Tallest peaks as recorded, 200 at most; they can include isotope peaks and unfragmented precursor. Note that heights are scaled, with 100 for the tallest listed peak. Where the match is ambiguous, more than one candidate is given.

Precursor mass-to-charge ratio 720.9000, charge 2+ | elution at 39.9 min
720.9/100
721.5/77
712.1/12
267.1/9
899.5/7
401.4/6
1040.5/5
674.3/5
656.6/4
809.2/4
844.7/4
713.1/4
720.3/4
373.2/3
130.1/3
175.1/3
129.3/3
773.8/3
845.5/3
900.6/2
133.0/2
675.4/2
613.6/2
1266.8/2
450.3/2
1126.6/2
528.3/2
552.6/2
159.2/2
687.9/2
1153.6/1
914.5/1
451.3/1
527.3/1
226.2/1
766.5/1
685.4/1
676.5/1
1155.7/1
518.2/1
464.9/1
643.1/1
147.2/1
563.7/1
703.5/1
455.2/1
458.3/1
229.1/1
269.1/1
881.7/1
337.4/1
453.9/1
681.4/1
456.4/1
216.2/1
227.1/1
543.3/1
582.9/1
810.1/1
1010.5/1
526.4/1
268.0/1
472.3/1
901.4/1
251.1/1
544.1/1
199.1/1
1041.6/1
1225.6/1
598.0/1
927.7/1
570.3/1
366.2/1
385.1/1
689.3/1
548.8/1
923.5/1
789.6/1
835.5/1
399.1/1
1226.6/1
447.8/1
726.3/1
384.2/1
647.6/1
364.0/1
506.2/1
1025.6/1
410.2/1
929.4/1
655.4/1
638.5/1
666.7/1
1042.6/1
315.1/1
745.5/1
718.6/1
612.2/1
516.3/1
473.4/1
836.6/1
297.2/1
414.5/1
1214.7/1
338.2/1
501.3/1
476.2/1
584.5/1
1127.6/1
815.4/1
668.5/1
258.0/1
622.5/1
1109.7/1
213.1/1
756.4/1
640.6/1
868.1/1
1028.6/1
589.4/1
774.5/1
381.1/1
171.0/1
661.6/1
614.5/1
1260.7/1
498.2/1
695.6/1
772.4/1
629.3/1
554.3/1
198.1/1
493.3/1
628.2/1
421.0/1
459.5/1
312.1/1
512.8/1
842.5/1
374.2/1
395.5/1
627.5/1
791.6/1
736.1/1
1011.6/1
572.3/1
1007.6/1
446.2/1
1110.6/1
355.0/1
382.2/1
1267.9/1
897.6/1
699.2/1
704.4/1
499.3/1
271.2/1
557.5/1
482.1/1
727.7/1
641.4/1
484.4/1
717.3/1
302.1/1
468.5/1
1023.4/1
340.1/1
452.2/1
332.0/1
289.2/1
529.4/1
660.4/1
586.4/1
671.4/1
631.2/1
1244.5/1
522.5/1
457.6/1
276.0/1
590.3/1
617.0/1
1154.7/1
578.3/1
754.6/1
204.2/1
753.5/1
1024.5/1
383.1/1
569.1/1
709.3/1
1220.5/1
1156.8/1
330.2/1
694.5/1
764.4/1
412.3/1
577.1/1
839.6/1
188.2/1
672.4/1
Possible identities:
1. ERLQGAAAQDLLR	firm
PTMs: none
Elemental formula: C60H105N21O20
Mass error: +0.7 ppm
Bond coverage: 9 of 12
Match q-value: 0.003
Species: Methylorubrum extorquens
Precursor neutral mass: 1439.785 Da
Explained peaks:
* 175.1 = y1
* 269.1 = b2-NH3
* 401.4 = y3
* 516.3 = y4
* 527.3 = b4
* 584.5 = b5
* 655.4 = b6
* 656.6 = y12++
* 712.1 = prec-H2O++
* 914.5 = y9
* 1040.5 = b10
* 1041.6 = b10 isotope
* 1153.6 = b11
* 1154.7 = b11 isotope
* 1155.7 = y11
* 1156.8 = y11 isotope
* 1266.8 = b12
* 1267.9 = b12 isotope

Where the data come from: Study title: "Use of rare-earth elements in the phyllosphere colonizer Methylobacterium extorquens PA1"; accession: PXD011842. Biological source: Methylorubrum extorquens PA1. Sample details: strain: PA1; material: bacterial cells. Enzyme: trypsin. Instrument: Orbitrap Fusion (fragmentation by HCD). Expect fragment mass errors of up to 0.5 m/z.